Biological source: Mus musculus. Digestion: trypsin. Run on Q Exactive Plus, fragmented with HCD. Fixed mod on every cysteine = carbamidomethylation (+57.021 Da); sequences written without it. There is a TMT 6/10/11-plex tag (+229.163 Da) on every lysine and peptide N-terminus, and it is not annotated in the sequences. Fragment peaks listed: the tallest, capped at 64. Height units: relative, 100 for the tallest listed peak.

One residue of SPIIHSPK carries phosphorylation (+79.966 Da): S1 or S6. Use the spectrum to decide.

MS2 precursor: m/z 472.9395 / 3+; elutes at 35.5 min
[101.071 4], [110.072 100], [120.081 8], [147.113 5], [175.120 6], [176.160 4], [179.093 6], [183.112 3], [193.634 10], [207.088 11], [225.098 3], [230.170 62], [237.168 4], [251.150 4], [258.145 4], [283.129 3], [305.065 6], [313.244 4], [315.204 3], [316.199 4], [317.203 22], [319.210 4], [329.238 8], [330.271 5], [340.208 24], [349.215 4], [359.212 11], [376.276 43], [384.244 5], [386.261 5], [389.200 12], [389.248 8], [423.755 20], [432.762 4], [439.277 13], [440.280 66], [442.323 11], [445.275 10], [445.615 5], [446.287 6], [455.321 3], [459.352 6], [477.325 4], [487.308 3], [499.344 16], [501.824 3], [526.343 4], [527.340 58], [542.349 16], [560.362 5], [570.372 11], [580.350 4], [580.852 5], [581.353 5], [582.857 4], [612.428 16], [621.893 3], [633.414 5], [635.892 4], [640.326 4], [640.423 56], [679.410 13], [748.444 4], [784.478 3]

The modified residue is S6: SPIIHS[Phospho]PK. Supporting ion data: b1+ at 317.203, b3+ at 527.340 and b4+ at 640.423. Fit: S6, not S1.

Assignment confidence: confident
Peaks accounted for:
ion	m/z
H immonium	110.072
p-H3PO4+++	440.280
intact tag	230.170
b3+	527.340
b4+	640.423
y1+	376.276
y4-H3PO4++	340.208
b1+	317.203
b6-H3PO4++	423.755
y3-H3PO4+	542.349
a3+	499.344
a4+	612.428
y4-H3PO4+	679.410
y4++	389.200
b5++	389.248
int HS[Phospho]	305.065
a2+	386.261
y2++	237.168
y3+	640.326
int IH	251.150
y2-H2O+	455.321
y7-H3PO4++	501.824